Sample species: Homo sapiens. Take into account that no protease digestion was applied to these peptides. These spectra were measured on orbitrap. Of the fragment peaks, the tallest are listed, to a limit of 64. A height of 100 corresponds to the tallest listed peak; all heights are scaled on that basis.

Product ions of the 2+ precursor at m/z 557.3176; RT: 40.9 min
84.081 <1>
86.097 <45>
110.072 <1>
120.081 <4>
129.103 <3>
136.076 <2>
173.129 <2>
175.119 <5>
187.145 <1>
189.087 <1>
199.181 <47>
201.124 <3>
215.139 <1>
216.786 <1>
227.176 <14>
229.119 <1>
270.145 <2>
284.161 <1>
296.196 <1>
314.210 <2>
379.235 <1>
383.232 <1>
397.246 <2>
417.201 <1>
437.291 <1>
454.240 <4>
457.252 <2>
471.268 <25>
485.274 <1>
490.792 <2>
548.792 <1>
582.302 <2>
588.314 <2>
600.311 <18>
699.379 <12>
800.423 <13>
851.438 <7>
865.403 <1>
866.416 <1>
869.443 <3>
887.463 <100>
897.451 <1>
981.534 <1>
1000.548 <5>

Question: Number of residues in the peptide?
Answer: It contains 10 residues.

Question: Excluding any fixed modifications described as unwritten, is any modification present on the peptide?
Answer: No.

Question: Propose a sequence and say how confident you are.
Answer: IISTVEPAQR, high, 99%

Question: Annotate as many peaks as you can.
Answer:
- 86.097: imm L/I
- 173.129: internal IS-CO
- 175.119: y1
- 189.087: internal ST
- 199.181: a2
- 201.124: internal IS
- 227.176: b2
- 229.119: internal VE
- 296.196: b3-H2O
- 314.210: b3
- 397.246: b4-H2O
- 417.201: internal STVE
- 454.240: y4-NH3
- 471.268: y4
- 582.302: y5-H2O
- 600.311: y5
- 699.379: y6
- 800.423: y7
- 869.443: y8-H2O
- 887.463: y8
- 1000.548: y9

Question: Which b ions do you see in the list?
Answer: b2 and b3.

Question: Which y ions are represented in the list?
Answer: y1, y4, y5, y6, y7, y8 and y9.

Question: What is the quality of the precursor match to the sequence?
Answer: The m/z should be 557.3168 in theory, so the error is +1.5 ppm.